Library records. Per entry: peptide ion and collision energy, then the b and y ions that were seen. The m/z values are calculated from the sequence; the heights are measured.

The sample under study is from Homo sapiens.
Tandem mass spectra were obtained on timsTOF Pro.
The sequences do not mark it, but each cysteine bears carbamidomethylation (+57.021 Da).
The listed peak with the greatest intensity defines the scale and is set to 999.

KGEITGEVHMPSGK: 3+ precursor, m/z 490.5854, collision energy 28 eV
291.166,383 = y3
315.166,583 = b3
388.219,511 = y4
428.250,416 = b4
471.229,516 = y9++
476.248,682 = b9++
519.260,50 = y5
529.298,483 = b5
586.320,405 = b6
656.318,594 = y6
715.362,999 = b7
755.387,333 = y7
814.430,605 = b8
884.429,560 = y8
941.451,283 = y9
951.489,361 = b9
1042.499,439 = y10
1082.530,316 = b10

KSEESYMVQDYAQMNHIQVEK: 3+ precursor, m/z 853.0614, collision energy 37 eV
276.155,652 = y2
375.224,569 = y3
377.216,652 = y6++
474.219,395 = b4
503.282,638 = y4
561.251,603 = b5
563.787,839 = y9++
599.306,999 = y10++
680.790,465 = b11++
680.838,319 = y11++
716.308,728 = b12++
724.315,839 = b6
753.425,430 = y6
802.380,541 = y13++
851.914,798 = y14++
855.355,208 = b7
867.468,624 = y7
917.435,645 = y15++
954.424,853 = b8
971.409,381 = b16++
998.509,569 = y8
998.966,888 = y16++
1082.482,437 = b9
1091.980,652 = b18++
1126.567,465 = y9
1171.525,784 = y19++
1197.509,465 = b10
1197.604,493 = y10
1215.041,631 = y20++
1360.668,62 = y11

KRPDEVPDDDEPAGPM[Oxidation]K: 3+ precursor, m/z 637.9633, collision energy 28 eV
308.660,740 = y6++
363.201,560 = b6++
497.283,316 = b4
519.260,597 = y5
526.754,575 = b9++
594.248,927 = y11++
616.312,654 = y6
626.326,719 = b5
648.789,949 = b11++
725.394,999 = b6
745.355,589 = y7
860.382,740 = y8
892.394,661 = y16++
937.474,704 = b8
975.409,481 = y9
1187.489,539 = y11
1296.570,783 = b11

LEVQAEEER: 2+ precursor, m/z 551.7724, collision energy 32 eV
243.134,902 = b2
433.204,768 = y3
541.298,842 = b5
562.247,492 = y4
633.284,999 = y5
761.342,671 = y6
860.411,820 = y7
989.453,686 = y8

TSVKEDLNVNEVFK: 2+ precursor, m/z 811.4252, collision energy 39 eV
288.155,791 = b3
294.181,999 = y2
416.250,500 = b4
636.335,517 = y5
660.320,449 = b6
735.404,954 = y6
773.404,550 = b7
849.446,427 = y7
887.447,320 = b8
962.531,309 = y8
986.515,152 = b9
1077.557,600 = y9
1206.600,511 = y10
1229.601,191 = b11
1328.669,505 = b12

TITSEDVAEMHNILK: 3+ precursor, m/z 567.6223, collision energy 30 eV
373.281,405 = y3
624.383,232 = y5
649.824,999 = y11++
693.340,367 = y12++
743.864,376 = y13++
755.423,183 = y6
800.406,169 = y14++
884.466,256 = y7
955.503,352 = y8
1054.571,208 = y9

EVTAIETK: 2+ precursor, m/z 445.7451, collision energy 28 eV
229.118,379 = b2
248.160,705 = y2
377.203,561 = y3
401.203,405 = b4
490.287,999 = y4
561.324,418 = y5
662.372,529 = y6
744.377,692 = b7

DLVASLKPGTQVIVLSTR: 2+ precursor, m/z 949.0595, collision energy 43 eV
328.187,685 = b3
399.224,999 = b4
486.256,496 = b5
575.351,836 = y5
599.340,327 = b6
688.435,431 = y6
787.504,594 = y7
824.488,411 = b8
1170.684,411 = y11
1298.779,548 = y12
1498.895,620 = y14
1534.920,72 = b15

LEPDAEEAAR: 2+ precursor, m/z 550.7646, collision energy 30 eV
243.134,527 = b2
317.193,432 = y3
446.236,271 = y4
575.278,437 = y5
646.315,361 = y6
761.342,819 = y7
858.395,999 = y8
987.438,50 = y9

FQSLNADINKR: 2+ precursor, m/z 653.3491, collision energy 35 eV
276.134,359 = b2
303.214,76 = y2
363.166,83 = b3
417.257,186 = y3
476.250,111 = b4
530.341,155 = y4
590.293,172 = b5
645.368,231 = y5
661.330,50 = b6
716.405,240 = y6
776.357,12 = b7
830.448,348 = y7
943.532,242 = y8
1030.564,999 = y9
1158.623,88 = y10

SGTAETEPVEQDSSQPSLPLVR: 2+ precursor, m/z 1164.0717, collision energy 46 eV
484.324,701 = y4
597.408,820 = y5
676.278,833 = b7
781.493,999 = y7
909.552,916 = y8
1129.501,416 = b11
1198.643,606 = y11
1326.701,725 = y12
1546.650,583 = b15

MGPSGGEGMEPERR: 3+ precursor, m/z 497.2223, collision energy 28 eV
286.122,242 = b3
331.220,370 = y2
437.714,467 = y7++
487.197,286 = b6
530.746,306 = y9++
557.315,447 = y4
559.256,411 = y10++
602.772,999 = y11++
651.299,508 = y12++
673.261,431 = b8
679.810,612 = y13++
686.358,536 = y5
874.420,250 = y7